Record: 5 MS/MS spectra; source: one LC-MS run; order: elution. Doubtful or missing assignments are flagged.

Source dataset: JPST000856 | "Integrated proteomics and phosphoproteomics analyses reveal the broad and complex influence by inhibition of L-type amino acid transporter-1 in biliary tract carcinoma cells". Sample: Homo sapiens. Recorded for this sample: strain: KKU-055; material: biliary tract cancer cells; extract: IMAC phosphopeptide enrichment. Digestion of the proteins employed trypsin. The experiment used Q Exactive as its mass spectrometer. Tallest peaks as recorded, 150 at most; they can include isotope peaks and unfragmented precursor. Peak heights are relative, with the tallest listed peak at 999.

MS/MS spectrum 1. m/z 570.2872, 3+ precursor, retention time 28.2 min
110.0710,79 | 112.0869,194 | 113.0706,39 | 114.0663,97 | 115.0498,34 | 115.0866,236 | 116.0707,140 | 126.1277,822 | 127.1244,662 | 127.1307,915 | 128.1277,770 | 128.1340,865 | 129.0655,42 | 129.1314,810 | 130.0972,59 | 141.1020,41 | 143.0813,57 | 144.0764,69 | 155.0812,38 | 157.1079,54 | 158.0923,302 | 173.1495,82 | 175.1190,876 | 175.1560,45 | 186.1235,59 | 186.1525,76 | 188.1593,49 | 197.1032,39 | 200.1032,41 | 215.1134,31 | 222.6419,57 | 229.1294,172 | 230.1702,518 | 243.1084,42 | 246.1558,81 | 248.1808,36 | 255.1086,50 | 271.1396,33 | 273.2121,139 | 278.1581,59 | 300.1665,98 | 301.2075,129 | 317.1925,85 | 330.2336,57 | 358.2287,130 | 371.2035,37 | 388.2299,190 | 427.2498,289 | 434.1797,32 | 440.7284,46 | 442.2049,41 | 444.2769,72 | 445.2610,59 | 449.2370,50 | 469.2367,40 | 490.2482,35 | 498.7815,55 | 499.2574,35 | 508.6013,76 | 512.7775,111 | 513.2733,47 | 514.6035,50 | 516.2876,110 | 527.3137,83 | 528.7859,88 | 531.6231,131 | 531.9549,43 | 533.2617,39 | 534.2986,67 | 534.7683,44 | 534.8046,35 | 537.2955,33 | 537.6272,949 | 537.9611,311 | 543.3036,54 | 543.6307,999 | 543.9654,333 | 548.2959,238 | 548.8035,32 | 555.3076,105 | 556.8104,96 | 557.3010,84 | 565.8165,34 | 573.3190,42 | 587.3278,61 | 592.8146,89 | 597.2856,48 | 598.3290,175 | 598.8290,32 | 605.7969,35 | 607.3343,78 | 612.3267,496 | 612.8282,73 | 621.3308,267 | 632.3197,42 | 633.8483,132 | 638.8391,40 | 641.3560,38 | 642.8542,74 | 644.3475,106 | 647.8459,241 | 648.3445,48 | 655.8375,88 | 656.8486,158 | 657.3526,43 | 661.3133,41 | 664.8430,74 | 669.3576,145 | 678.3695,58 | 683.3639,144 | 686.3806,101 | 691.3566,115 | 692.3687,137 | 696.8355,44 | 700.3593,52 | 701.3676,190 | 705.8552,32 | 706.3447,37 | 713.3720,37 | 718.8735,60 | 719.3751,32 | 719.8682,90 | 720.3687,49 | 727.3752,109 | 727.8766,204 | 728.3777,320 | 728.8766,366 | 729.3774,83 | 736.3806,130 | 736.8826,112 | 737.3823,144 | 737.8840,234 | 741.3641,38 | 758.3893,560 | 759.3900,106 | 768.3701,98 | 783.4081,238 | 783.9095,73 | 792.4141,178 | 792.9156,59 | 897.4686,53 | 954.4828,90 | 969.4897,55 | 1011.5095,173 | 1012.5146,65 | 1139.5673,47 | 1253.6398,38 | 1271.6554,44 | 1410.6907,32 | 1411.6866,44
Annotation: 112.0869 -> imm R-NH3, 126.1277 -> tag reporter, 127.1244 -> tag reporter, 127.1307 -> tag reporter, 128.1277 -> tag reporter, 128.1340 -> tag reporter, 129.1314 -> tag reporter, 157.1079 -> y1-H2O, 158.0923 -> y1-NH3, 175.1190 -> y1, 229.1294 -> y2-NH3, 246.1558 -> y2, 300.1665 -> y3-NH3, 317.1925 -> y3, 499.2574 -> y5-NH3, 516.2876 -> y5, 533.2617 -> b10^2+, 587.3278 -> y6, 597.2856 -> b12^2+, 644.3475 -> y7, 696.8355 -> b14^2+, 741.3641 -> y8-H2O, 1011.5095 -> y11-H2O, 1012.5146 -> y11-H2O isotope
Rank 1: [+42.0106]-ASPEPRRGGDGAAQAAR
P(correct): 85%

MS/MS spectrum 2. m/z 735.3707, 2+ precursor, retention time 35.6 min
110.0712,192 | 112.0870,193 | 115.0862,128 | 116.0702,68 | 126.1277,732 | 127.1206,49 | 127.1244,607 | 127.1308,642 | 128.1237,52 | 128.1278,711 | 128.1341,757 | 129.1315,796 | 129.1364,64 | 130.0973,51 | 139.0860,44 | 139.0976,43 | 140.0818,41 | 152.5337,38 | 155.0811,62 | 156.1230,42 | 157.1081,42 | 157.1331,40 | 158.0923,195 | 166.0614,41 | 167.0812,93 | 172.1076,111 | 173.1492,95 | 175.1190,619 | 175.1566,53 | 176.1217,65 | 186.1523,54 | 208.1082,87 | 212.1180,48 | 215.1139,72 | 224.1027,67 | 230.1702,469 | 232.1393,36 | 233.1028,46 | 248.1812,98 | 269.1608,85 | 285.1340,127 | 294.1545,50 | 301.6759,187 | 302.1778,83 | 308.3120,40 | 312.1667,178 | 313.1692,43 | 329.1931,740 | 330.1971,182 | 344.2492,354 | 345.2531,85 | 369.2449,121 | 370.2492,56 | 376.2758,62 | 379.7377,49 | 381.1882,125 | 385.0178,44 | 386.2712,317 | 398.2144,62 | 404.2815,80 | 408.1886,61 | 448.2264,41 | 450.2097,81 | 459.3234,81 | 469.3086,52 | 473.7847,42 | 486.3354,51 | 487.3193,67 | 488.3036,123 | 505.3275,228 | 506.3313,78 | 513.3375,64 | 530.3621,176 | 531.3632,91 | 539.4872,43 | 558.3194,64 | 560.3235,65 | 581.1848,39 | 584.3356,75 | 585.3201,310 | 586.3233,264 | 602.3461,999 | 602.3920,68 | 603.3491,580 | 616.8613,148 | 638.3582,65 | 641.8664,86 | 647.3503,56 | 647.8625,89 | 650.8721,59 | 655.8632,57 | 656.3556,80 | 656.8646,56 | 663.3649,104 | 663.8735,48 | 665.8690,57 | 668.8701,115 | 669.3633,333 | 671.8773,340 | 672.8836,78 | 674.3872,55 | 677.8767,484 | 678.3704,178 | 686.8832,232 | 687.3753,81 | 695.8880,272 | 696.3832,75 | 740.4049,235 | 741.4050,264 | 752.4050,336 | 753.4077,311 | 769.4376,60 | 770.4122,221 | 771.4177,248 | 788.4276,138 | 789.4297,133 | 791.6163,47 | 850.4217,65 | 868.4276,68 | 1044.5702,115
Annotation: 112.0870 -> imm R-NH3, 126.1277 -> tag reporter, 127.1206 -> tag reporter, 127.1244 -> tag reporter, 127.1308 -> tag reporter, 128.1237 -> tag reporter, 128.1278 -> tag reporter, 128.1341 -> tag reporter, 129.1315 -> tag reporter, 129.1364 -> tag reporter, 157.1081 -> y1-H2O, 158.0923 -> y1-NH3, 175.1190 -> y1, 176.1217 -> y1 isotope, 215.1139 -> y2-NH3, 230.1702 -> whole tag, 232.1393 -> y2, 312.1667 -> y3-NH3, 313.1692 -> y3-NH3 isotope, 329.1931 -> y3, 330.1971 -> y3 isotope, 386.2712 -> b1, 398.2144 -> y4-H3PO4, 459.3234 -> a2, 469.3086 -> b2-H2O, 487.3193 -> b2, 584.3356 -> b3-H2O, 585.3201 -> b3-NH3, 602.3461 -> b3, 603.3491 -> b3 isotope, 656.3556 -> b4-NH3, 769.4376 -> b5-NH3, 770.4122 -> y8-H3PO4
Rank 1: [+229.1629]-RTDALTSS[+79.9663]PGR
P(correct): 85%
Alternatives: [+229.1629]-RTDALTS[+79.9663]SPGR (5%)
Same sequence; the site is what is uncertain.

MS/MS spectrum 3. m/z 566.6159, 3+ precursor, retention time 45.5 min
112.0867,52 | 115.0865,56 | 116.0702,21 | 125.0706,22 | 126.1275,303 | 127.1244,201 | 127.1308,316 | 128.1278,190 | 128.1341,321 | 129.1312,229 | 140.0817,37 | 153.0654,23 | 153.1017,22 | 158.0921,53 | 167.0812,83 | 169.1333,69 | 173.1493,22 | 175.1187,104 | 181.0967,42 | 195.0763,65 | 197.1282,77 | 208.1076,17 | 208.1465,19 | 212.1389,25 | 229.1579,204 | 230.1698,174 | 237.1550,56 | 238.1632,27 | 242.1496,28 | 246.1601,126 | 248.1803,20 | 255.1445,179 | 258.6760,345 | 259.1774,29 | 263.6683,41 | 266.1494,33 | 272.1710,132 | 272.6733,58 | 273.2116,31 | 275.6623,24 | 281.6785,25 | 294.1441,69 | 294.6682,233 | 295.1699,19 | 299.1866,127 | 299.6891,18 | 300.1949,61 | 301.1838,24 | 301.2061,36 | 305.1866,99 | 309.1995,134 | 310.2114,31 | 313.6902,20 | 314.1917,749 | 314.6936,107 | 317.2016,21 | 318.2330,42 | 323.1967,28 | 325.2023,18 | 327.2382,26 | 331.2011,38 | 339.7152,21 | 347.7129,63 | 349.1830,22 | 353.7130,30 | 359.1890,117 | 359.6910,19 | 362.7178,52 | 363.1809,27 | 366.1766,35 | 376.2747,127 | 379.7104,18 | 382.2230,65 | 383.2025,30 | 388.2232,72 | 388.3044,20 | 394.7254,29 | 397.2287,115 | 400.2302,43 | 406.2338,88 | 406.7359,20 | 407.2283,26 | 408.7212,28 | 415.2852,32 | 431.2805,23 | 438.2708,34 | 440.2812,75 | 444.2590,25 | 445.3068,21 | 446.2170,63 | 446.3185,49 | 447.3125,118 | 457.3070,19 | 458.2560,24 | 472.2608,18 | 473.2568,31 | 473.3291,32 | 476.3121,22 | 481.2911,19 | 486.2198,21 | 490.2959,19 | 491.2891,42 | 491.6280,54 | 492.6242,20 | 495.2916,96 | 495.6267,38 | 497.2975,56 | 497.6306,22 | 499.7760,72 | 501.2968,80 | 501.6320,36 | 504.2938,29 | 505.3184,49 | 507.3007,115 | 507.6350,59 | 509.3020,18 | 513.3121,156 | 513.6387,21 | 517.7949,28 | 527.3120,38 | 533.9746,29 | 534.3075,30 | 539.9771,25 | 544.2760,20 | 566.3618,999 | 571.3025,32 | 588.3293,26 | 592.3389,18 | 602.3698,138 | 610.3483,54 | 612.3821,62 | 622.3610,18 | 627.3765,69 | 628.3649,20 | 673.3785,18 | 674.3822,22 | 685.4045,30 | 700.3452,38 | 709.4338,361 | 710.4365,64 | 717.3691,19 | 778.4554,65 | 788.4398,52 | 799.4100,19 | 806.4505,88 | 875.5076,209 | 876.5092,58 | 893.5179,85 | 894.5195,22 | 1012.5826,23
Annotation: 112.0867 -> imm R-NH3, 126.1275 -> tag reporter, 127.1244 -> tag reporter, 127.1308 -> tag reporter, 128.1278 -> tag reporter, 128.1341 -> tag reporter, 129.1312 -> tag reporter, 158.0921 -> y1-NH3, 175.1187 -> y1, 229.1579 -> b2^2+, 230.1698 -> whole tag, 255.1445 -> y2-NH3, 263.6683 -> b3-H2O^2+, 272.1710 -> y2, 273.2116 -> a1, 301.2061 -> b1, 310.2114 -> int(PVL), 314.1917 -> b4-H3PO4^2+, 314.6936 -> b4-H3PO4^2+ isotope, 362.7178 -> b5-H3PO4^2+, 363.1809 -> b4^2+, 383.2025 -> y3-NH3, 400.2302 -> y3, 438.2708 -> int(PVLQ), 440.2812 -> b2-NH3, 446.2170 -> b6-H3PO4^2+, 457.3070 -> b2, 513.3121 -> y4, 527.3120 -> b3-NH3, 544.2760 -> b8-H3PO4^2+, 612.3821 -> y5, 627.3765 -> b4-H3PO4, 709.4338 -> y6, 710.4365 -> y6 isotope, 778.4554 -> y7-H3PO4, 875.5076 -> y8-H3PO4, 876.5092 -> y8-H3PO4 isotope
Rank 1: [+229.1629]-ARST[+79.9663]PS[+79.9663]PVLQPR
P(correct): 70%
Alternatives: [+229.1629]-ARS[+79.9663]TPS[+79.9663]PVLQPR (25%)
Same sequence; the site is what is uncertain.

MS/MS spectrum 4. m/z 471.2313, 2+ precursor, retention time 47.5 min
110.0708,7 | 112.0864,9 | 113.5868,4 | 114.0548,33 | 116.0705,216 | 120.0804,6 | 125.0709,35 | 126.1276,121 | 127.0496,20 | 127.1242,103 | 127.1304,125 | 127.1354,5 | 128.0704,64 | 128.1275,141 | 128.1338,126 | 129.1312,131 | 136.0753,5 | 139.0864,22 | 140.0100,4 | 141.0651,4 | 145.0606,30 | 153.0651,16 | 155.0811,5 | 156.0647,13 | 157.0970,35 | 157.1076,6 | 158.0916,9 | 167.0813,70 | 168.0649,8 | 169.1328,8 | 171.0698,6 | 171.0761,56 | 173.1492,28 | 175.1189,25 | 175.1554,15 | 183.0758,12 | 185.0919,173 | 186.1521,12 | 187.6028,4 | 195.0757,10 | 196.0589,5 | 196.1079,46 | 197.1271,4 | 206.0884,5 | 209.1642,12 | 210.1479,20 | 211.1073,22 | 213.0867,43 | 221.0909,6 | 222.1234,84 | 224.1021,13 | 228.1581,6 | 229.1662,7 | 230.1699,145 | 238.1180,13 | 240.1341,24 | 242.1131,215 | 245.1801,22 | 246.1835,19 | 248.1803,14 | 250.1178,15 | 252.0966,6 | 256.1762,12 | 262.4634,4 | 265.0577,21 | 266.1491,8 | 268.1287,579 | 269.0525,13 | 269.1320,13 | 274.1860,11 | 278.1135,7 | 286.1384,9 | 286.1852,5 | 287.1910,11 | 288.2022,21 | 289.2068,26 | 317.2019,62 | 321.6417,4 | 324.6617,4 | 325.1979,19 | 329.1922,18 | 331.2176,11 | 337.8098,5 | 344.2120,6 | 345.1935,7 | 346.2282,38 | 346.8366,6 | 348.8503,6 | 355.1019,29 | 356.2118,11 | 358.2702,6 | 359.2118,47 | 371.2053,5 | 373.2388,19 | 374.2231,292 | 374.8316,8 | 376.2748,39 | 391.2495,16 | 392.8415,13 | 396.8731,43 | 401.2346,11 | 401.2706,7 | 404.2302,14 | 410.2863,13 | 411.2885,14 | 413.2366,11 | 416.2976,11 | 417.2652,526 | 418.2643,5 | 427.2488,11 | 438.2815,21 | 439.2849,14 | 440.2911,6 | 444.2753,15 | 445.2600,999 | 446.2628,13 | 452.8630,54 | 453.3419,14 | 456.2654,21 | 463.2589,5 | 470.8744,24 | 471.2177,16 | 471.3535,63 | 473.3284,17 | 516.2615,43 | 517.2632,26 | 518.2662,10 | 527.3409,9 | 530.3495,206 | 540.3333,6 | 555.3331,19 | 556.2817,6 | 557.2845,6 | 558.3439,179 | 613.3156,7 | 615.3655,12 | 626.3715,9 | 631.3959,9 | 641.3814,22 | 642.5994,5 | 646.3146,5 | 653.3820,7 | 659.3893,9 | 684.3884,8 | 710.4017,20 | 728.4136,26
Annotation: 116.0705 -> y1, 126.1276 -> tag reporter, 127.1242 -> tag reporter, 127.1304 -> tag reporter, 127.1354 -> tag reporter, 128.1275 -> tag reporter, 128.1338 -> tag reporter, 129.1312 -> tag reporter, 185.0919 -> y2-H3PO4, 230.1699 -> whole tag, 265.0577 -> y2-H2O, 269.0525 -> int(TS[+79.9663]), 286.1384 -> y3-H3PO4, 289.2068 -> a1, 317.2019 -> b1, 346.2282 -> a2, 356.2118 -> b2-H2O, 374.2231 -> b2, 417.2652 -> a3, 418.2643 -> a3 isotope, 427.2488 -> b3-H2O, 445.2600 -> b3, 446.2628 -> b3 isotope, 530.3495 -> a4, 540.3333 -> b4-H2O, 558.3439 -> b4, 631.3959 -> a5, 641.3814 -> b5-H2O, 659.3893 -> b5, 728.4136 -> b6-H3PO4
Rank 1: [+229.1629]-SGAITS[+79.9663]P
P(correct): 98%

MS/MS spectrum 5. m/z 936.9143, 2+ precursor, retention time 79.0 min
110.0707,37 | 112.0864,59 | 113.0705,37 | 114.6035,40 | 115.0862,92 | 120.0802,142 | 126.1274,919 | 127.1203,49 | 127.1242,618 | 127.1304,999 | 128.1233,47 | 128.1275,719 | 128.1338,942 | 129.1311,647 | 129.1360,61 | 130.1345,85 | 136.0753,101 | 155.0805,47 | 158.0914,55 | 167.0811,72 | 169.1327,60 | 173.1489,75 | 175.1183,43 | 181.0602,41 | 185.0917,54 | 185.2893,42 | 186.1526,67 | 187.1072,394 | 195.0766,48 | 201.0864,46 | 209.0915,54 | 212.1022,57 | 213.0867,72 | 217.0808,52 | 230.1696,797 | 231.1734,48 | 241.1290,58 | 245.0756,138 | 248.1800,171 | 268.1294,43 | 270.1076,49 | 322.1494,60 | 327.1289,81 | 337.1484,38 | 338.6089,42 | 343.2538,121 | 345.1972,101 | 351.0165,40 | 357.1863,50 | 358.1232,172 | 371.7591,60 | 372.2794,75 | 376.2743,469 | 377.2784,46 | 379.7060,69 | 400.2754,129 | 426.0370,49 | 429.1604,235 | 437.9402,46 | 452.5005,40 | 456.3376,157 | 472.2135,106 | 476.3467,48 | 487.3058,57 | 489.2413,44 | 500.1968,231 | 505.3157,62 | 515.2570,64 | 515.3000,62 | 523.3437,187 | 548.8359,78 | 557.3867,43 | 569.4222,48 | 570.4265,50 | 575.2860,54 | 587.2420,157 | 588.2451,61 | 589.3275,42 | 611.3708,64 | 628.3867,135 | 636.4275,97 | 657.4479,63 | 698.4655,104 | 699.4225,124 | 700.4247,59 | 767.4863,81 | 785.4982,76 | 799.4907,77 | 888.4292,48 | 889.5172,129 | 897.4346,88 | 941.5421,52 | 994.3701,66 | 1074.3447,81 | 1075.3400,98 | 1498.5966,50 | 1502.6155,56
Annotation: 112.0864 -> imm R-NH3, 120.0802 -> imm F, 126.1274 -> tag reporter, 127.1203 -> tag reporter, 127.1242 -> tag reporter, 127.1304 -> tag reporter, 128.1233 -> tag reporter, 128.1275 -> tag reporter, 128.1338 -> tag reporter, 129.1311 -> tag reporter, 129.1360 -> tag reporter, 130.1345 -> tag reporter, 136.0753 -> imm Y, 201.0864 -> b2, 230.1696 -> whole tag, 231.1734 -> whole tag isotope, 357.1863 -> b3, 376.2743 -> y1, 377.2784 -> y1 isotope, 472.2135 -> b4, 523.3437 -> y2, 587.2420 -> b5, 588.2451 -> b5 isotope, 636.4275 -> y3, 799.4907 -> y4, 1074.3447 -> b8, 1075.3400 -> b8 isotope
Rank 1: [+42.0106]-GTRDDEY[+79.9663]DYLFK[+229.1629]
P(correct): 95%